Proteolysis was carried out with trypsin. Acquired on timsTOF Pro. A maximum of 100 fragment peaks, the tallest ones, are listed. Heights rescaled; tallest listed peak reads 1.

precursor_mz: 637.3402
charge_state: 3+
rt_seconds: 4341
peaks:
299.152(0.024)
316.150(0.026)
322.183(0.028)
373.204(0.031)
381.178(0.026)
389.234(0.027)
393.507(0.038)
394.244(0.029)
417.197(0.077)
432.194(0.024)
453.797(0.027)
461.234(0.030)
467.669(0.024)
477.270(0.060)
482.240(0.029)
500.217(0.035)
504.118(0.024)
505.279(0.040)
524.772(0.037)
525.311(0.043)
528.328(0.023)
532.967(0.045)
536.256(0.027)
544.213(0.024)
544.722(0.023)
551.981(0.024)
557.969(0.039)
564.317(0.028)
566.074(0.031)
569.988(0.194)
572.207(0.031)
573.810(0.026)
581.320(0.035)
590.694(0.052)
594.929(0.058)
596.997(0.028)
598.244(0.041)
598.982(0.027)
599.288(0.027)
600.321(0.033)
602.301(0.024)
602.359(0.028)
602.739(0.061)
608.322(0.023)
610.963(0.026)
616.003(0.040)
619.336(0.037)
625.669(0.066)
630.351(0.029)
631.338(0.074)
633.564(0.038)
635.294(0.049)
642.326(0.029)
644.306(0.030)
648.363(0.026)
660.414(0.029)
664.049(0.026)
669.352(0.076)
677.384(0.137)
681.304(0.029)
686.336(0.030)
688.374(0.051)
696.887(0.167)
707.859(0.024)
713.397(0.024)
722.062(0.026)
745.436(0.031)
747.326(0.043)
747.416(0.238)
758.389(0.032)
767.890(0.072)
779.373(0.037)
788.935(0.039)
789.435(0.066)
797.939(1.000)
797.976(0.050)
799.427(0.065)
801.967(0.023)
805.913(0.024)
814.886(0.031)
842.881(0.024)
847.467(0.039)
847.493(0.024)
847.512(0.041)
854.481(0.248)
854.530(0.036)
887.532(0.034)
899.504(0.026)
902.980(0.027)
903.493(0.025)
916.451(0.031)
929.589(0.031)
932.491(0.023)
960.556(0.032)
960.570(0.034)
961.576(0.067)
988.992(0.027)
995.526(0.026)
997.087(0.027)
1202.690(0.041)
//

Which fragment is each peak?
797.939 [y14(2+)] | 854.481 [y15(2+)] | 747.416 [y13(2+)] | 569.988 [y15(3+)] | 696.887 [y12(2+)] | 677.384 [y6] | 417.197 [b4] | 631.338 [precursor-18(3+)] | 789.435 [y14-17(2+)] | 477.270 [y4] | 688.374 [y12-17(2+)] | 1202.690 [y11] | 788.935 [y14-18(2+)] | 960.570 [y9] | 373.204 [y3-17] | 316.150 [b3] | 847.493 [y8] | 528.328 [y10-18(2+)]

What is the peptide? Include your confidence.
DSITTW(kyn)EILAVSLSDKK
Probability: 90%
Competing matches: nothing close